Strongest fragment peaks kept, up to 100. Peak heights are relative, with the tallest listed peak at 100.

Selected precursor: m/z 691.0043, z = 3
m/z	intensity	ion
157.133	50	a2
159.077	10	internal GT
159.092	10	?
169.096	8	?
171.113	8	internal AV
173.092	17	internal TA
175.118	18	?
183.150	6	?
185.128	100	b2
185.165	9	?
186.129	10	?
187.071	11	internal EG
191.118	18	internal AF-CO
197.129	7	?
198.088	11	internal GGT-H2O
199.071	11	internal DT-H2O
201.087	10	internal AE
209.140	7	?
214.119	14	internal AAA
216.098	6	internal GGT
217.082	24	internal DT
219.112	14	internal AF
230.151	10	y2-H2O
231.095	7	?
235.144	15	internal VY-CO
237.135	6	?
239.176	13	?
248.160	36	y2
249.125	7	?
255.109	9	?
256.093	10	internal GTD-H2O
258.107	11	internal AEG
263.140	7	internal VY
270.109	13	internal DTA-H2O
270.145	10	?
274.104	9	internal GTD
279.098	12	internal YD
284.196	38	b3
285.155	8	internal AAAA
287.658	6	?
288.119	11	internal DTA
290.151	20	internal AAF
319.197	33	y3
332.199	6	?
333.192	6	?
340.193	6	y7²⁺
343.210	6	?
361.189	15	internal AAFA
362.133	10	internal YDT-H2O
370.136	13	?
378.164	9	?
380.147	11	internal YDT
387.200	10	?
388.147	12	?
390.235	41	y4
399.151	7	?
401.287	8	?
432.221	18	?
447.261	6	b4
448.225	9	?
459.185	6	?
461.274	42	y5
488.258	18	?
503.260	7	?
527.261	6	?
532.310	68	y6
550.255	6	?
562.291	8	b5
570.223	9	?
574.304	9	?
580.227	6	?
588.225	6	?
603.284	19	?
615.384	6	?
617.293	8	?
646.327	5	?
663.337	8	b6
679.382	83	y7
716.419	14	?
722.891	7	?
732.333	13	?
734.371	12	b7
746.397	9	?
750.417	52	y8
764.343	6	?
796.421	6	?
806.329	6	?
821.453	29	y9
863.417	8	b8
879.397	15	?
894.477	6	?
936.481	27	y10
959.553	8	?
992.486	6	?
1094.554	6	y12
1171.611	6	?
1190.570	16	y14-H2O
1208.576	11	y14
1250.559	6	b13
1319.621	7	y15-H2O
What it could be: {"LAVYDTAEGGGTDAAFAAAATK": "firm, 99%"}
Calculated monoisotopic mass: 2069.9906 Da
Backbone bonds with an ion: 17 of 21
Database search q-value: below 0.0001
Protein: Carboxypeptidase G2 (CPDG2) (Rmet_0024, Q1LSG6)
Position in protein: 369-390
Protein's organism: Cupriavidus metallidurans
Precursor neutral mass: 2069.991 Da
Residues whose order the peaks leave open: L1-A2, G11-T12, T21-K22

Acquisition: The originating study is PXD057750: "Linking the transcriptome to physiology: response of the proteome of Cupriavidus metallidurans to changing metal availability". The biological source of the sample is Cupriavidus metallidurans CH34. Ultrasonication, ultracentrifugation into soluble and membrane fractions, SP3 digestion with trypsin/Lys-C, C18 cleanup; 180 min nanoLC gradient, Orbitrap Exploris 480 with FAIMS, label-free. Experimental condition: medium: Tris-buffered mineral salt medium with sodium gluconate. The protein sample was treated with trypsin for digestion. The spectra come from Orbitrap Exploris 480, and fragmentation was by HCD.